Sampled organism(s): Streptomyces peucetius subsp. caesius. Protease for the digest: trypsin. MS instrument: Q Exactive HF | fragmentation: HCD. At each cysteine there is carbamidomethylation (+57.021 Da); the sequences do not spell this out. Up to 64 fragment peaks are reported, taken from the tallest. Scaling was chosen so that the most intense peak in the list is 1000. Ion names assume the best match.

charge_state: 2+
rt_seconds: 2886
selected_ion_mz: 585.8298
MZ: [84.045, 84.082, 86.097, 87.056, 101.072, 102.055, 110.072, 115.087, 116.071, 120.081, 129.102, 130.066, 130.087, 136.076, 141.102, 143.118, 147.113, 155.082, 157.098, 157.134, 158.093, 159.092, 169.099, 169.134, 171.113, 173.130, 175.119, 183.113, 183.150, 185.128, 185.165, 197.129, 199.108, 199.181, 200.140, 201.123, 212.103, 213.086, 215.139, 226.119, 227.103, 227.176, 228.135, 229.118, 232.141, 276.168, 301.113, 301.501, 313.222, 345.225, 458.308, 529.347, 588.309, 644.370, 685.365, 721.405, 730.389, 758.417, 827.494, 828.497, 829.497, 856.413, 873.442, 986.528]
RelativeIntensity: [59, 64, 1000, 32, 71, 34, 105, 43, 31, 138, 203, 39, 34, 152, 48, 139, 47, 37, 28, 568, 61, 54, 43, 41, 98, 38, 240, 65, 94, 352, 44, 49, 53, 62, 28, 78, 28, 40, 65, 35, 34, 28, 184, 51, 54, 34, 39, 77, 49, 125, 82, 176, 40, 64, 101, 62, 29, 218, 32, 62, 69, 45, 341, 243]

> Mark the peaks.
175.12: y1, 345.23: y3, 458.31: y4, 529.35: y5, 644.37: y6, 758.42: y7, 873.44: y8, 986.53: y9, 185.13: b2, 158.09: y1-NH3, 856.41: y8-NH3, 157.13: a2, 143.12: internal-LG-CO, 171.11: internal-LG, 199.18: internal-LL-CO, 201.12: internal-LD-CO, 227.18: internal-LL, 229.12: internal-LD, 301.11: internal-NDA, 86.10: Imm-L/I, 87.06: Imm-N

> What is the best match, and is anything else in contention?
* ALLDNDALGLR | 99%

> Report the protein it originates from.
PucR family transcriptional regulator ligand-binding domain-containing protein (OGH68_29870, A0ABY6II75), residues 5 to 15.